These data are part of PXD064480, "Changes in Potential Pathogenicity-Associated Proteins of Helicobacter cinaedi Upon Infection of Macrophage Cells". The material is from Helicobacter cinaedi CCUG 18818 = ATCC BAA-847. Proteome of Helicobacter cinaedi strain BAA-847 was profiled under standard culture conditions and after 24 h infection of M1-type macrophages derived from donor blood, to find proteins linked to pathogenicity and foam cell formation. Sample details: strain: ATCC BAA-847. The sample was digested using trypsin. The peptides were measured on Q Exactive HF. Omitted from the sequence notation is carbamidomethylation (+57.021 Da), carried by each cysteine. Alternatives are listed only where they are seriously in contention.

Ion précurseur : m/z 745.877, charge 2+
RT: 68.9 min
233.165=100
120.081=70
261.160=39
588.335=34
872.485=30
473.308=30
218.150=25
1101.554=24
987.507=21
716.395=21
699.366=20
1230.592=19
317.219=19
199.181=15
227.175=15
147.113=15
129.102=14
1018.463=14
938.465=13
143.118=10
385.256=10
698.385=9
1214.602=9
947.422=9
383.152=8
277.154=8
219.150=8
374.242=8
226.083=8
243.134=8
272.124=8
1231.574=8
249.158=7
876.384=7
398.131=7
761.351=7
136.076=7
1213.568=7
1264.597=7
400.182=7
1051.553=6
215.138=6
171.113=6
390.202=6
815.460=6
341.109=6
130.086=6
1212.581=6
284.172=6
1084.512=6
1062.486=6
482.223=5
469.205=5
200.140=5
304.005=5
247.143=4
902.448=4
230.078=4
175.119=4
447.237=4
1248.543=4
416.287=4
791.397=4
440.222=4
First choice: FLENDGVQN[Deamidated]GVVAK
Confidence: near certain, 99%
Modified residues: deamidation on N9
Explained intensity: 69%
Bonds covered: 12 of 13
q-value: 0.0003
Source protein: Ribosomal protein S1 (rpsA, A0AAI8MLW1)
Species: Helicobacter cinaedi
Neutral mass: 1489.739 Da
Peak annotations:
233.165	a2
120.081	immonium F
261.160	b2
588.335	y6
872.485	y9
473.308	y5
218.150	y2
1101.554	y11
987.507	y10
716.395	y7
699.366	y7-NH3
1230.592	y12
317.219	y3
147.113	y1
129.102	y1-H2O
143.118	internal VA-CO
243.134	internal LE
272.124	internal DGV
1213.568	y12-NH3
400.182	internal DGVQ
215.138	internal LE-CO
171.113	internal VA
390.202	b3
815.460	y8
130.086	y1-NH3
1212.581	y12-H2O
200.140	y2-H2O
230.078	internal ND
416.287	y4